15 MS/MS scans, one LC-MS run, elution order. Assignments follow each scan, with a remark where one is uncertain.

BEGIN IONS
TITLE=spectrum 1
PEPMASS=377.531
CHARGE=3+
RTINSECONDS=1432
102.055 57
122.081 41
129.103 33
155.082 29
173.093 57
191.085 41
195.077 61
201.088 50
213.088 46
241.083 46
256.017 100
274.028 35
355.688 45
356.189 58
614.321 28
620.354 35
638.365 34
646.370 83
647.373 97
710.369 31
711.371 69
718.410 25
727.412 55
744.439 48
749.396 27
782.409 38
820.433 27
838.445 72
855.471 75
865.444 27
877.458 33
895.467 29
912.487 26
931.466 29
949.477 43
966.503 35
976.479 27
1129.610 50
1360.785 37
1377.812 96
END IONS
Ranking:
#1 EEQLRKEQA (confidence 60%)
Matched peaks:
102.055: a1
201.088: y2-NH3
241.083: b2-H2O
614.321: y5-NH3
727.412: y6-NH3
744.439: y6
855.471: y7-NH3
895.467: b7-H2O

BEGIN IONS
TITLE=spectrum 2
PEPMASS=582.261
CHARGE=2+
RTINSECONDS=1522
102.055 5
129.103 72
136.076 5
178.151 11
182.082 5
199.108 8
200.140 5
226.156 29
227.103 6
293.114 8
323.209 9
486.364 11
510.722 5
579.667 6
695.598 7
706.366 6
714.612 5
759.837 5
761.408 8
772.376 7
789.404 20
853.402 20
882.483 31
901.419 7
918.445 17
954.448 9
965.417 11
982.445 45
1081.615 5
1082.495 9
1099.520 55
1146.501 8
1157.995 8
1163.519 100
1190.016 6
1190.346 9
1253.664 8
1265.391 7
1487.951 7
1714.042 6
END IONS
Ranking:
#1 KRYSGNM(+15.99)EY (confidence 90%)
Matched peaks:
102.055: imm(E)
136.076: imm(Y)
182.082: y1
293.114: y2-H2O
706.366: b6
789.404: b7-CH4SO
853.402: b7
918.445: b8-CH4SO
954.448: a8
965.417: b8-NH3
982.445: b8
1163.519: parent

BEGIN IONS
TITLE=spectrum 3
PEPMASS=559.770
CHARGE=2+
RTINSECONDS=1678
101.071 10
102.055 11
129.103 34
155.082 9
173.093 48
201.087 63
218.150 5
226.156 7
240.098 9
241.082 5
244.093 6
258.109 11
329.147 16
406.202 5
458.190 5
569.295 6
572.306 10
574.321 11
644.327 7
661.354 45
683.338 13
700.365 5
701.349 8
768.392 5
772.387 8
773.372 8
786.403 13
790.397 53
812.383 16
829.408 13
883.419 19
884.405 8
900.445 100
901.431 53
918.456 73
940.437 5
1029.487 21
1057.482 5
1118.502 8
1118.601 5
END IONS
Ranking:
#1 AEQESKLNEA (confidence 99%)
Matched peaks:
101.071: imm(Q)
102.055: imm(E)
173.093: a2
201.087: b2
240.098: internal-EQ-H2O
244.093: internal-NE
258.109: internal-EQ
329.147: b3
458.190: b4
574.321: y5
644.327: y6-NH3
661.354: y6
768.392: b7-H2O
772.387: y7-H2O
773.372: y7-NH3
786.403: b7
790.397: y7
883.419: b8-NH3
900.445: b8
901.431: y8-NH3
918.456: y8
1029.487: b9

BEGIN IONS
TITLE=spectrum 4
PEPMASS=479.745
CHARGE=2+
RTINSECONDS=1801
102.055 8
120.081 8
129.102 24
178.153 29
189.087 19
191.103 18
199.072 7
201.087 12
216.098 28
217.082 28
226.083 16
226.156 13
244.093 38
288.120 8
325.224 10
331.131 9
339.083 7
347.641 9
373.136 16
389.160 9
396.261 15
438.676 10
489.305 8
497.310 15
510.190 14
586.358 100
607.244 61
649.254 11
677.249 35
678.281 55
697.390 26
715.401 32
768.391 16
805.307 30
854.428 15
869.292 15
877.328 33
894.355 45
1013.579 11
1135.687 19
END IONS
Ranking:
#1 NEEPKVATA (confidence 99%)
Matched peaks:
102.055: imm(E)
191.103: y2
216.098: a2
226.083: b2-H2O
244.093: b2
325.224: internal-PKV
373.136: b3
396.261: internal-PKVA
489.305: y5
497.310: internal-PKVAT
586.358: y6
697.390: y7-H2O
715.401: y7
768.391: b7

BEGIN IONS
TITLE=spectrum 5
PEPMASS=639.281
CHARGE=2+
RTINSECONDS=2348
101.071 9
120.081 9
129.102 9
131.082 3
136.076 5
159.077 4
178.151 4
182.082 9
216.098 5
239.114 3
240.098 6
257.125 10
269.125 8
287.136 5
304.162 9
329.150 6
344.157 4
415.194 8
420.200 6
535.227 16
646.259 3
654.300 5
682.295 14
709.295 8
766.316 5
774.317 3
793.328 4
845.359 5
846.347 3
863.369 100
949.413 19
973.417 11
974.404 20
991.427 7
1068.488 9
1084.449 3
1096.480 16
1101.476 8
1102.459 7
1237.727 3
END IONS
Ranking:
#1 ASQQPGHQDFY (confidence 99%)
Matched peaks:
101.071: imm(Q)
120.081: imm(F)
131.082: a2
136.076: imm(Y)
159.077: b2
182.082: y1
216.098: internal-SQ
257.125: internal-QQ
269.125: b3-H2O
287.136: b3
329.150: y2
344.157: internal-SQQ
415.194: b4
420.200: internal-QPGH
535.227: internal-PGHQD
682.295: internal-PGHQDF
709.295: y5
766.316: y6
845.359: y7-H2O
846.347: y7-NH3
863.369: y7
949.413: b9
973.417: y8-H2O
974.404: y8-NH3
991.427: y8
1068.488: a10
1096.480: b10
1101.476: y9-H2O
1102.459: y9-NH3

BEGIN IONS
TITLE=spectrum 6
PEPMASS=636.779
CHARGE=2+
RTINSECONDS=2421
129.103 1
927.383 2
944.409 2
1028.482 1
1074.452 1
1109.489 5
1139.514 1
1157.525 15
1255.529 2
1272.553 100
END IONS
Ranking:
#1 DEREREEFY (confidence 90%)
Matched peaks:
927.383: b7-NH3
944.409: b7
1028.482: y7
1074.452: b8-NH3
1139.514: y8-H2O
1157.525: y8
1272.553: parent

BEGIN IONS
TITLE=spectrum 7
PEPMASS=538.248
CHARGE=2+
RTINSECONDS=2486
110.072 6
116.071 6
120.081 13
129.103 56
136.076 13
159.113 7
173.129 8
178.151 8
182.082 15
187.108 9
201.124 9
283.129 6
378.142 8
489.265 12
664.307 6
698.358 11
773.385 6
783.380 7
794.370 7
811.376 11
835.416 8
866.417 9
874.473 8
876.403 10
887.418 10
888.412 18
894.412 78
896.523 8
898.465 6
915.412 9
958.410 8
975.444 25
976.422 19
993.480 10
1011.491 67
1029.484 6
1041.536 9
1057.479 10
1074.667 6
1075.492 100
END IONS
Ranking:
#1 (-17.03)-QEHSKAFM(+15.99)V (confidence 90%)
Matched peaks:
110.072: imm(H)
120.081: imm(F)
201.124: y2-CH4SO
378.142: b3
664.307: b6
698.358: y6
783.380: a7
811.376: b7
835.416: y7
894.412: b8-CH4SO
958.410: b8
1075.492: parent

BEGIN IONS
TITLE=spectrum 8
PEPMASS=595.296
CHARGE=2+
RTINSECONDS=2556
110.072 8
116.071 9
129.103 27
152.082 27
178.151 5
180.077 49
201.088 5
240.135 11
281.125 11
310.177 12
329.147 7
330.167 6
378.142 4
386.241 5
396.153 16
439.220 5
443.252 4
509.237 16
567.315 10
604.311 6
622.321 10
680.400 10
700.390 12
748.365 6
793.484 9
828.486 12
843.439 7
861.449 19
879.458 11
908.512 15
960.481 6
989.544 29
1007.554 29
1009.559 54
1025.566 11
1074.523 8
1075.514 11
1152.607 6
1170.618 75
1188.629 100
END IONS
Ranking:
#1 AEQLFKNENP (confidence 90%)
Matched peaks:
116.071: y1
201.088: b2
329.147: b3
748.365: y6
843.439: y7-H2O
861.449: y7
960.481: b8
1074.523: b9

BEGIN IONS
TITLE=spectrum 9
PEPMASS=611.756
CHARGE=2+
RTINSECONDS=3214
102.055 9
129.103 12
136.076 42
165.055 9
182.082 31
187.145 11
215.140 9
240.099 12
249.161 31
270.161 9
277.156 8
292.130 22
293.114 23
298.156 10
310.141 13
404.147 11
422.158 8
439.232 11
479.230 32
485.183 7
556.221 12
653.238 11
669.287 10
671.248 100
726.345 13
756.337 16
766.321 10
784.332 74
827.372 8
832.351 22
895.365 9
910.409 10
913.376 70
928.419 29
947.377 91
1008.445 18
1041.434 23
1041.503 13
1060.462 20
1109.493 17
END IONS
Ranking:
#1 HTDMADIEQY (confidence 99%)
Matched peaks:
102.055: imm(E)
136.076: imm(Y)
182.082: y1
292.130: y2-H2O
293.114: y2-NH3
310.141: y2
422.158: y3-NH3
485.183: b4
556.221: b5
653.238: b6-H2O
671.248: b6
756.337: a7
766.321: b7-H2O
784.332: b7
895.365: b8-H2O
913.376: b8
1041.434: b9

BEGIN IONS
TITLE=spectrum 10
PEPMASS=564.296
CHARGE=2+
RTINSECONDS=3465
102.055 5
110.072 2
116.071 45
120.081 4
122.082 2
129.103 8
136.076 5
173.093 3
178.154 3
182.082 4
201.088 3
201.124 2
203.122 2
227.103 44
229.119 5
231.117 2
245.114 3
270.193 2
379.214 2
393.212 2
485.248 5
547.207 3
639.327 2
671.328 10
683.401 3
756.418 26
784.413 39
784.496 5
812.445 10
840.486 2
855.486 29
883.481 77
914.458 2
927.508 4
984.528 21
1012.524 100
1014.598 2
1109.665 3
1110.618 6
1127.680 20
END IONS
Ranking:
#1 AEQRWLVEP (confidence 99%)
Matched peaks:
102.055: imm(E)
116.071: y1
173.093: a2
201.088: b2
201.124: internal-VE-CO
227.103: y2-H2O
229.119: internal-VE
245.114: y2
485.248: b4
671.328: b5
756.418: a6
784.413: b6
855.486: a7
883.481: b7
927.508: y7
984.528: a8
1012.524: b8

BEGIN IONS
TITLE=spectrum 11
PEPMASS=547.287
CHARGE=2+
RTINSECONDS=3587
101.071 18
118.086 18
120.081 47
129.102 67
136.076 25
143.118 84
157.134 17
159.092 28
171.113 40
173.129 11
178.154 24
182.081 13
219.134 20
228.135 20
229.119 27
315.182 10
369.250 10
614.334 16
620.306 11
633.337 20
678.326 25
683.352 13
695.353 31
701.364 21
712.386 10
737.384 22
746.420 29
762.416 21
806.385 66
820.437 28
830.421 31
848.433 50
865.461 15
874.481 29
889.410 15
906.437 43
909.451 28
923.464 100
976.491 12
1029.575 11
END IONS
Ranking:
#1 AVWKESFQV (confidence 99%)
Matched peaks:
101.071: imm(Q)
118.086: y1
120.081: imm(F)
143.118: a2
159.092: imm(W)
171.113: b2
228.135: y2-H2O
229.119: y2-NH3
315.182: internal-WK
614.334: b5
683.352: b6-H2O
701.364: b6
737.384: y6
820.437: a7
830.421: b7-H2O
848.433: b7
906.437: y7-NH3
923.464: y7
976.491: b8

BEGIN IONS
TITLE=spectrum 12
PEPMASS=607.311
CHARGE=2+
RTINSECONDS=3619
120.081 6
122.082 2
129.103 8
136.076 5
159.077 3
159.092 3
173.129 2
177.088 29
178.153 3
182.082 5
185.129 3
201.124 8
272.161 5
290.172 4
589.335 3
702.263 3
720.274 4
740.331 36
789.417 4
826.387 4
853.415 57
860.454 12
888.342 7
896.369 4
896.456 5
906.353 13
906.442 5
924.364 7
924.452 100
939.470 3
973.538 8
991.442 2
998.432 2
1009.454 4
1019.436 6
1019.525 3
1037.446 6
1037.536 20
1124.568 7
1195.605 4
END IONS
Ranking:
#1 KM(+15.99)YDSVLALSA (confidence 99%)
Matched peaks:
136.076: imm(Y)
159.077: y2-H2O
173.129: internal-LS-CO
177.088: y2
185.129: internal-LA
201.124: internal-LS
272.161: y3-H2O
290.172: y3
740.331: b6
789.417: b7-CH4SO
853.415: b7
860.454: b8-CH4SO
896.456: a8
906.442: b8-H2O
924.452: b8
973.538: b9-CH4SO
1019.525: b9-H2O
1037.536: b9
1124.568: b10

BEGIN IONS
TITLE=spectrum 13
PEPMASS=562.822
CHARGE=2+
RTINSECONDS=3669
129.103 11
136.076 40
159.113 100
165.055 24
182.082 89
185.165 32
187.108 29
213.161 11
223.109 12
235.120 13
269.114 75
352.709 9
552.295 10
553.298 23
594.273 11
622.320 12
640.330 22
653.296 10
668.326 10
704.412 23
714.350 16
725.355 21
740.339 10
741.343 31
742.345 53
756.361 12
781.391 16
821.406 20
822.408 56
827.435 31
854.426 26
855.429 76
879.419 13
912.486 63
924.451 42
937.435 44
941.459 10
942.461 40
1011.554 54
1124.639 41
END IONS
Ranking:
#1 IVDDKFFKL (confidence 50%)
Matched peaks:
185.165: a2
213.161: b2
553.298: b5-H2O
912.486: y7
1011.554: y8
1124.639: parent

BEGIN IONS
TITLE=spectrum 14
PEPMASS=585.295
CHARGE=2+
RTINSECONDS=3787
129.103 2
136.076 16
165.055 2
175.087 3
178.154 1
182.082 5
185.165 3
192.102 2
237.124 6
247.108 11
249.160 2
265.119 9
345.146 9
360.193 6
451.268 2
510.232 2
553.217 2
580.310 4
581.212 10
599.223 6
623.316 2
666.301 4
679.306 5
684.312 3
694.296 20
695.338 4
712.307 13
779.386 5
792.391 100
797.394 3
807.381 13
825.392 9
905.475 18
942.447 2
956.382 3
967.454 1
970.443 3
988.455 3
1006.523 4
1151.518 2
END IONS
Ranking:
#1 YTIPDEYRI (confidence 99%)
Matched peaks:
136.076: imm(Y)
237.124: a2
247.108: b2-H2O
265.119: b2
360.193: b3-H2O
451.268: y3
580.310: y4
695.338: y5
792.391: y6
905.475: y7
1006.523: y8

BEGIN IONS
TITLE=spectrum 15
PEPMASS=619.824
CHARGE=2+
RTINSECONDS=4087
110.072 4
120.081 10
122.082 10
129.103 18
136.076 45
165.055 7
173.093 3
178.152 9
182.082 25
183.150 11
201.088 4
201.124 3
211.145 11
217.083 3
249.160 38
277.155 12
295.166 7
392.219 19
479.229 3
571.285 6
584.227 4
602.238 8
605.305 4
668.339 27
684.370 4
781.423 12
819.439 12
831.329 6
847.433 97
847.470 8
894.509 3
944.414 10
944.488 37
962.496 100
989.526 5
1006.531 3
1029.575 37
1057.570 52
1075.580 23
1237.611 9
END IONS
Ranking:
#1 YLDGRLEPLY (confidence 99%)
Matched peaks:
136.076: imm(Y)
182.082: y1
183.150: internal-PL-CO
211.145: internal-PL
249.160: a2
277.155: b2
295.166: y2
392.219: y3
605.305: b5
819.439: a7
847.433: b7
847.470: y7
944.488: b8
962.496: y8
1029.575: a9
1057.570: b9
1075.580: y9

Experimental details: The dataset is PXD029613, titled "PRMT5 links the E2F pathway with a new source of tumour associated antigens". The sample under study is from Homo sapiens. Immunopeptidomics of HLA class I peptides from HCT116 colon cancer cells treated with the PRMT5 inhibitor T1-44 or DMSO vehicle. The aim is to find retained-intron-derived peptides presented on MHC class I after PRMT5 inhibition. Conditions of this sample: strain: HCT116; material: colon cancer cells. Prep note: protease digestion skipped. MS instrument: Orbitrap Fusion Lumos.